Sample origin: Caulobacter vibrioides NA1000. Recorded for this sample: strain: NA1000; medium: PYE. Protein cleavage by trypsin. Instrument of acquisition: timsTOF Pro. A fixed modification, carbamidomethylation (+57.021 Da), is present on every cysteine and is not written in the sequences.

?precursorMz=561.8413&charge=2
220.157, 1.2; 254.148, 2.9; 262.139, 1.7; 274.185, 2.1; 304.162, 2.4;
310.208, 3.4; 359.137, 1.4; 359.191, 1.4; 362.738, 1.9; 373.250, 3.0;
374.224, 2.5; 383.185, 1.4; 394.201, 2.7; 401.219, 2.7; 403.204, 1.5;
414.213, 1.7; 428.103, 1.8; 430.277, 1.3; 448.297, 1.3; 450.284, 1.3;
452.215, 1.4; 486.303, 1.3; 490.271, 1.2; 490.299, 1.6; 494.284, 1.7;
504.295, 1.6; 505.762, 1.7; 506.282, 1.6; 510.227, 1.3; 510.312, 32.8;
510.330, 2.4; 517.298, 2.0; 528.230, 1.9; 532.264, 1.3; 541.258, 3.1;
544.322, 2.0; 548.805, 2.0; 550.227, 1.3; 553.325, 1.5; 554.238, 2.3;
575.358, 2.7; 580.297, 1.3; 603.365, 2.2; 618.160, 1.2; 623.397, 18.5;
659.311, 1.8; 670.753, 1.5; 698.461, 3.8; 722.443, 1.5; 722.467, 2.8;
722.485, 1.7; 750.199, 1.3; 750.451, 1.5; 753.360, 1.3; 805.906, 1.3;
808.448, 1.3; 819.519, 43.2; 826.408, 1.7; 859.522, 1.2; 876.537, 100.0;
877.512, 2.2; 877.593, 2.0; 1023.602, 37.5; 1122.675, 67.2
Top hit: VFGPVLHVVR
Probability correct: 99%
Runners-up: nothing close
Chemical formula: C54H87N15O11
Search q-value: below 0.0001
Protein match: Bifunctional protein PutA (putA, A0A0H3C5Q1)
Measured neutral mass: 1121.668 Da
Termini: one end was not made by the enzyme
Stretches of unproven order: V9-R10
Assignments:
220.157, 1.2 "unassigned"; 254.148, 2.9 "internal-GPV"; 262.139, 1.7 "unassigned"; 274.185, 2.1 "y2"; 304.162, 2.4 "b3";
310.208, 3.4 "unassigned"; 359.137, 1.4 "unassigned"; 359.191, 1.4 "unassigned"; 362.738, 1.9 "unassigned"; 373.250, 3.0 "y3";
374.224, 2.5 "unassigned"; 383.185, 1.4 "unassigned"; 394.201, 2.7 "unassigned"; 401.219, 2.7 "b4"; 403.204, 1.5 "unassigned";
414.213, 1.7 "unassigned"; 428.103, 1.8 "unassigned"; 430.277, 1.3 "unassigned"; 448.297, 1.3 "unassigned"; 450.284, 1.3 "unassigned";
452.215, 1.4 "unassigned"; 486.303, 1.3 "unassigned"; 490.271, 1.2 "unassigned"; 490.299, 1.6 "unassigned"; 494.284, 1.7 "unassigned";
504.295, 1.6 "unassigned"; 505.762, 1.7 "unassigned"; 506.282, 1.6 "unassigned"; 510.227, 1.3 "unassigned"; 510.312, 32.8 "y4";
510.330, 2.4 "unassigned"; 517.298, 2.0 "unassigned"; 528.230, 1.9 "unassigned"; 532.264, 1.3 "unassigned"; 541.258, 3.1 "unassigned";
544.322, 2.0 "unassigned"; 548.805, 2.0 "unassigned"; 550.227, 1.3 "unassigned"; 553.325, 1.5 "p-NH3 2+"; 554.238, 2.3 "unassigned";
575.358, 2.7 "unassigned"; 580.297, 1.3 "unassigned"; 603.365, 2.2 "unassigned"; 618.160, 1.2 "unassigned"; 623.397, 18.5 "y5";
659.311, 1.8 "unassigned"; 670.753, 1.5 "unassigned"; 698.461, 3.8 "unassigned"; 722.443, 1.5 "unassigned"; 722.467, 2.8 "y6";
722.485, 1.7 "unassigned"; 750.199, 1.3 "unassigned"; 750.451, 1.5 "unassigned"; 753.360, 1.3 "unassigned"; 805.906, 1.3 "unassigned";
808.448, 1.3 "unassigned"; 819.519, 43.2 "y7"; 826.408, 1.7 "unassigned"; 859.522, 1.2 "y8-NH3"; 876.537, 100.0 "y8";
877.512, 2.2 "unassigned"; 877.593, 2.0 "unassigned"; 1023.602, 37.5 "y9"; 1122.675, 67.2 "p"